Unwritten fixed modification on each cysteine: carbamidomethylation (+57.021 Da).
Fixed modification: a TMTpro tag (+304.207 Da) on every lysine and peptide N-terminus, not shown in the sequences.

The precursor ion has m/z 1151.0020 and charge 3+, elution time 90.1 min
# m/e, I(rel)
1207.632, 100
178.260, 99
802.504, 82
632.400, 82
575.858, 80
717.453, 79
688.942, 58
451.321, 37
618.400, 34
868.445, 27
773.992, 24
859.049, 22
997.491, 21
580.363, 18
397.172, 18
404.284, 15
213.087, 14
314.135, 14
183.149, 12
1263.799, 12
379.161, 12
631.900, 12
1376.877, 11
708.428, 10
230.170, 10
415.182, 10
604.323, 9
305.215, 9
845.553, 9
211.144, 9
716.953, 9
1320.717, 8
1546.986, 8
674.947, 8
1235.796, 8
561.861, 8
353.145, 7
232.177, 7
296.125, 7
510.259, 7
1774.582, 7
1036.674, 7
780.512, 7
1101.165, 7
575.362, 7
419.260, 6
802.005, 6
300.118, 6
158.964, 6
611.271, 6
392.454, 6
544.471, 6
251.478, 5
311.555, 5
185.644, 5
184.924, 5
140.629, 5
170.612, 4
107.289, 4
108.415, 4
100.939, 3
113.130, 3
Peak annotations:
451.321: y1 +K
580.363: y2 +E
708.428: y3 +Q
868.445: y4 +C
997.491: y5 +E
1207.632: y7 +PI
604.323: y7(2+)
1320.717: y8 +I
404.284: b1 +V
1036.674: b4 +KAE
575.858: b5(2+) +N
1263.799: b6 +I
632.400: b6(2+)
1376.877: b7 +I
688.942: b7(2+)
717.453: b8(2+) +G
1546.986: b9 +L
773.992: b9(2+)
802.504: b10(2+) +G
859.049: b11(2+) +L
1235.796: a6
183.149: internal-LP-CO
211.144: internal-LP
213.087: internal-PD
296.125: internal-PDT-H2O
314.135: internal-PDT
415.182: internal-PDTT
305.215: intact tag
Sequence: VKAENIIGLGLPDTTIPIECQEK (high)
Molecular formula: C135[13C]21H263N31[15N]6O46S; Precursor mass error: +6.3 ppm; Cleavages seen: 16 of 22; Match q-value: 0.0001; From protein: Titin (Ttn, A2ASS6); Residues: 19271-19293

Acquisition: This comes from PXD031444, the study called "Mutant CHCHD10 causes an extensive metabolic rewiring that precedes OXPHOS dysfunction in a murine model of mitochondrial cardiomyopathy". Sample species: Mus musculus. Recorded for this sample: material: heart. The digest was prepared with trypsin. Run on Orbitrap Fusion Lumos, fragmented with HCD.